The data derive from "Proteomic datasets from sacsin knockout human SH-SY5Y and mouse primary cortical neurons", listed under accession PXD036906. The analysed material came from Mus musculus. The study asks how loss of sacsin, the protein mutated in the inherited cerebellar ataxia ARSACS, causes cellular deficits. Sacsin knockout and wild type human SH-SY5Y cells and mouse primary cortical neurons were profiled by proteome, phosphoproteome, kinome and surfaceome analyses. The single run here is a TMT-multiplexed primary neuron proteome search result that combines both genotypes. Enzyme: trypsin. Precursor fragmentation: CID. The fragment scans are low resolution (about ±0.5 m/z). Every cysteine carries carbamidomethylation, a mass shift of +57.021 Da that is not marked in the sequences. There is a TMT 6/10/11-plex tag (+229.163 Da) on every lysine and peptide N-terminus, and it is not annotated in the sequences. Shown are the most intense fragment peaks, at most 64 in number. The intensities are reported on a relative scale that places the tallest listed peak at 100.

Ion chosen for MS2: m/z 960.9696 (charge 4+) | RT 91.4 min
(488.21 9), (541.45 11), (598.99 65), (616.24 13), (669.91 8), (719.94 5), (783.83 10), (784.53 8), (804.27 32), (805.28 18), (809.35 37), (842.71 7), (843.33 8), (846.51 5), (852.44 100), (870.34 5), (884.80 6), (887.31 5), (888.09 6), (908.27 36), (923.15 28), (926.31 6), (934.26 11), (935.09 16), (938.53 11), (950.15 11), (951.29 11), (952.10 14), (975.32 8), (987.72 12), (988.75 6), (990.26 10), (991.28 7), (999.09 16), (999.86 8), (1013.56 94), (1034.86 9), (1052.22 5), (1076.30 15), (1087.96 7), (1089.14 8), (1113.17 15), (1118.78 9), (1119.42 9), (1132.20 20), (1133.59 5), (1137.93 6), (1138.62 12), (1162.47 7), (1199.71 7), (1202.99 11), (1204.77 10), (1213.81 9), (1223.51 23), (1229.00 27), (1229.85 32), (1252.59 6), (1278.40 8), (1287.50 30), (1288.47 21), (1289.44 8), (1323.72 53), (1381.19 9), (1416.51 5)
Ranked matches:
* EEQPPRDDAAVETAEEAKEPAEADINELCR | 0.99
Modifications: only the fixed ones
Calculated mass: 3839.8525 Da
Precursor error: -0.8 ppm
Species: Mus musculus
Peak annotations: b2 (488.21); b7(2+) (541.45); b8(2+) (598.99); b3 (616.24); b10(2+) (669.91); b12(2+) (783.83); y6 (804.27); y6 iso1 (805.28); b18(3+) (809.35); b19(3+) (852.44); y13(2+) (887.31); b21(3+) (908.27); y14(2+) (923.15); b15(2+) (934.26); a6 (938.53); y15(2+) (987.72); y8 (990.26); y8 iso1 (991.28); b16(2+) (999.09); b24(3+) (1013.56); b17(2+) (1034.86); y16(2+) (1052.22); b26(3+) (1089.14); y28(3+) (1118.78); y9 (1119.42); b27(3+) (1132.20); y18(2+) (1137.93); y19(2+) (1202.99); y11 (1287.50); y11 iso1 (1288.47); y12 (1416.51)